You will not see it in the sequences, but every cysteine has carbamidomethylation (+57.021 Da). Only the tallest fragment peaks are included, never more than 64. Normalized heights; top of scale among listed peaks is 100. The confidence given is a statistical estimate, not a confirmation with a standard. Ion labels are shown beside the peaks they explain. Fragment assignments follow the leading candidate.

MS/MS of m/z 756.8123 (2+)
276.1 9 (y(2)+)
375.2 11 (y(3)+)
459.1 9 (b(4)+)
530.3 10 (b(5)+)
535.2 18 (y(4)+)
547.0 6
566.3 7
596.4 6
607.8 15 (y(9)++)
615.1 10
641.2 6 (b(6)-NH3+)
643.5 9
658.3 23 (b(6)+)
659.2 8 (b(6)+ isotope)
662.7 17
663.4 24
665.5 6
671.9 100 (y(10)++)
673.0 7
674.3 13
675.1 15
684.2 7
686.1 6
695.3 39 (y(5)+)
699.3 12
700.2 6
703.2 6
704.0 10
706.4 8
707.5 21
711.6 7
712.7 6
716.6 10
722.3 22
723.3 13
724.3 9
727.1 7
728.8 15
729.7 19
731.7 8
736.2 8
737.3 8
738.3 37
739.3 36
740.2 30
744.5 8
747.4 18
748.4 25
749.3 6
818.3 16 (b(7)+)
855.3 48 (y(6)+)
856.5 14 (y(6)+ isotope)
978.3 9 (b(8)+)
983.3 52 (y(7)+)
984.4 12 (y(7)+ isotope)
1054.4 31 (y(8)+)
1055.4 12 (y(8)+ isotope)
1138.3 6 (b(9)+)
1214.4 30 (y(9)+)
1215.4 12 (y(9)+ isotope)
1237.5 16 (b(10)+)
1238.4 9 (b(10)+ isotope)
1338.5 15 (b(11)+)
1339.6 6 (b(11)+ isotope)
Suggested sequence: AVQCAQCCCVTR, very strong, 99%
Chemical formula: C56H97N21O20S4 | Calculated mass: 1511.6102 Da | Precursor error: -0.1 ppm | Bonds covered: 10 of 11 | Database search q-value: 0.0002 | Residues whose order the peaks leave open: A1-V2

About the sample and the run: The peptides result from digestion with trypsin. The fragments were produced by CID. Fragment masses are of low resolution, good to about 0.5 m/z.